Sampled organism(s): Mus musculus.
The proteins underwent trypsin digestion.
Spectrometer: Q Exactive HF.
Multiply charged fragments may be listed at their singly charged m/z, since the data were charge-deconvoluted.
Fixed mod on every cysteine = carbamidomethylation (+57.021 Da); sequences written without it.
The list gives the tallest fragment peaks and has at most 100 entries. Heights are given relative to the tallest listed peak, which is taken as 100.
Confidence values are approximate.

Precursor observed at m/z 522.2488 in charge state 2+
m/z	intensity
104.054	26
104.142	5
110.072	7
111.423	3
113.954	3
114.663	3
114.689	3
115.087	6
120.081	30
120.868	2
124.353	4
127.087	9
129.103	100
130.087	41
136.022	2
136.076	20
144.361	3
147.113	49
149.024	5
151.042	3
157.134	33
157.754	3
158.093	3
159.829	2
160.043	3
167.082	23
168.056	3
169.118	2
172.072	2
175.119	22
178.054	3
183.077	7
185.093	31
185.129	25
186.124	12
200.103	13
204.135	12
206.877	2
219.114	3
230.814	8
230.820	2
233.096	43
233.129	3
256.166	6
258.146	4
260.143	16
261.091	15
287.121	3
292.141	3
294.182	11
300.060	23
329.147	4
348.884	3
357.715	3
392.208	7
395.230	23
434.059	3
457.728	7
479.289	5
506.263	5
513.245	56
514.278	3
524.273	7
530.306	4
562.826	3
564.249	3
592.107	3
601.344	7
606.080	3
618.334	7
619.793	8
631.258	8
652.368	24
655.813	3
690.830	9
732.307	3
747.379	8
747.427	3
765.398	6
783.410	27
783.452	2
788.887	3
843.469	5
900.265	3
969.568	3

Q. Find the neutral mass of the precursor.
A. Multiplying (m/z − 1.00728) by 2 gives a neutral mass of 1042.483 Da.

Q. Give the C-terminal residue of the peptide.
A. K, lysine.

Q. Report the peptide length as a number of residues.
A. Number of residues: 8.

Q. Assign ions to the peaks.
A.
mz,ion
147.113,y1 +K
294.182,y2 +F
395.230,y3 +T
524.273,y4 +E
652.368,y5 +K
783.410,y6 +M
392.208,y6^2+
457.728,y7^2+ +M
261.091,b2 +EM
129.103,y1-18
130.087,y1-17
506.263,y4-18
765.398,y6-18
631.258,b5-18
732.307,b6-18
233.096,a2
513.245,precursor-18^2+
258.146,internal KE
260.143,internal MK
104.054,Imm-M
120.081,Imm-F

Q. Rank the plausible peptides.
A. EMMKETFK
Confidence: confident

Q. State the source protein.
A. Dephospho-CoA kinase domain-containing protein (Dcakd, Q8BHC4), residues 94 to 101.

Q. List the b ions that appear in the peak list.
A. b2.

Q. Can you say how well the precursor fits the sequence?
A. The calculated m/z is 522.2486, so the error is +0.3 ppm.

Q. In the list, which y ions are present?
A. y1, y2, y3, y4, y5, y6 and y7.